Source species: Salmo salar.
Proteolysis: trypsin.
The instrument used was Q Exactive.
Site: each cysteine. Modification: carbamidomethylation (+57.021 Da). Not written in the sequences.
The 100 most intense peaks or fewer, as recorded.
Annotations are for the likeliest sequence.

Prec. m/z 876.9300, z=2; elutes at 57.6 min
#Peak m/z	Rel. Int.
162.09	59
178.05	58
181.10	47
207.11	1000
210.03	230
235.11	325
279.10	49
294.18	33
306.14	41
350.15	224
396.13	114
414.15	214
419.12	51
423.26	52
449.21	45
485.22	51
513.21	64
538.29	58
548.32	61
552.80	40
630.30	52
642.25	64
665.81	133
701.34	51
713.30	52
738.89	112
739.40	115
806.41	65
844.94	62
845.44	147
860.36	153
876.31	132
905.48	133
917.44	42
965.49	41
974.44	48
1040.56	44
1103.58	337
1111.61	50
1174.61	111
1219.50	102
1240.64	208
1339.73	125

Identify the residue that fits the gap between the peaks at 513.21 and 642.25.
A residue mass of 129.04, that of glutamate (E), matches the observed gap of 129.04.

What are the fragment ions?
423.26 y3 +YLK, 538.29 y4 +D, 1040.56 y8, 1111.61 y9 +A, 1240.64 y10 +E, 1339.73 y11 +V, 738.89 y12^2+ +H, 414.15 b3 +M[+15.9949]EH, 513.21 b4 +V, 642.25 b5 +E, 713.30 b6 +A, 860.36 b7 +F, 665.81 b11^2+, 350.15 b3-64, 396.13 b3-18, 449.21 b4-64, 485.22 a4, 844.94 precursor-64^2+, 739.40 y12^2+ isotope

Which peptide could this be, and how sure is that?
1. M[+15.9949]EHVEAFINKDYLK	very likely